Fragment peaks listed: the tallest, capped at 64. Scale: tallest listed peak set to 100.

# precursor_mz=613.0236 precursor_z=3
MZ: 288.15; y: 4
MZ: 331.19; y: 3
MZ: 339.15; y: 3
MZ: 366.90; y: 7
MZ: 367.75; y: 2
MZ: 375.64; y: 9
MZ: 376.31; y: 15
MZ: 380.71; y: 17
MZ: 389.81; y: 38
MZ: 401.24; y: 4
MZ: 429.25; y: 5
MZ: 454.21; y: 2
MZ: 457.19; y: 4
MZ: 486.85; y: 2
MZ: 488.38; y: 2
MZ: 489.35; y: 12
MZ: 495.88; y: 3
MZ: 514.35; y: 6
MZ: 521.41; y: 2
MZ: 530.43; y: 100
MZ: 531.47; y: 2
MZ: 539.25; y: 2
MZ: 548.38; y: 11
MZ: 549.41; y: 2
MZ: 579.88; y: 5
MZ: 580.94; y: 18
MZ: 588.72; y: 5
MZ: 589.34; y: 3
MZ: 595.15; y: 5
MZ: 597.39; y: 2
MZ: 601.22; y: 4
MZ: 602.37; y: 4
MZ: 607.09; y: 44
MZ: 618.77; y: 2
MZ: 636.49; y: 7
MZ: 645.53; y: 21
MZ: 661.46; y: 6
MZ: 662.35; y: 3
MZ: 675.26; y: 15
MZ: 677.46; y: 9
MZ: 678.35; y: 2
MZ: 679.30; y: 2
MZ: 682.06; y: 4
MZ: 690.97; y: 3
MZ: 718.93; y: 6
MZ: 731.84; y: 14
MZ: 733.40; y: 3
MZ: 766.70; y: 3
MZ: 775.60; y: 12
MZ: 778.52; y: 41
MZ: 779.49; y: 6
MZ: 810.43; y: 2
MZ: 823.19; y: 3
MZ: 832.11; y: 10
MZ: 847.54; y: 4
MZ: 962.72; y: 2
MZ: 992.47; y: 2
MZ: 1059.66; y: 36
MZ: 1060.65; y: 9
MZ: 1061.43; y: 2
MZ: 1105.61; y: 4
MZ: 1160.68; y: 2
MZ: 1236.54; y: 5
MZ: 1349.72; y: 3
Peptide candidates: {"K(tmt)VGYTPDWIFLLR": "confident, 98%"}
Theoretical neutral mass: 1836.0501 Da; Explained intensity: 72%; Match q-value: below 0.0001; Observed mass: 1836.049 Da; Order not fixed by the main ion series: K1-V2
Explained peaks:
288.15,y2
389.81,b5 2+
401.24,y3
495.88,b7 2+
514.35,b3
530.43,y8 2+
548.38,y4
549.41,y4 isotope
579.88,b8-H2O 2+
580.94,y9 2+
607.09,parent-H2O 3+
636.49,b9-H2O 2+
645.53,b9 2+
661.46,y5
677.46,b4
678.35,b4 isotope
690.97,y11 2+
718.93,b10 2+
731.84,y12-NH3 2+ or y12-H2O 2+
775.60,b11 2+
778.52,b5
779.49,b5 isotope
832.11,b12 2+
847.54,y6
962.72,y7
1059.66,y8
1060.65,y8 isotope
1160.68,y9

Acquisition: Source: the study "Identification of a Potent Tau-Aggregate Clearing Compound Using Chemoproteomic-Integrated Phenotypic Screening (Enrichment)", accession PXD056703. The sample analysed here came from Homo sapiens. The sample: strain: SH-SY5Y; material: cell lysate; extract: streptavidin enrichment of probe-labelled proteins. Proteins were digested with trypsin. Acquisition: CID on Orbitrap Fusion Lumos. The fragment scans are low resolution (about ±0.5 m/z).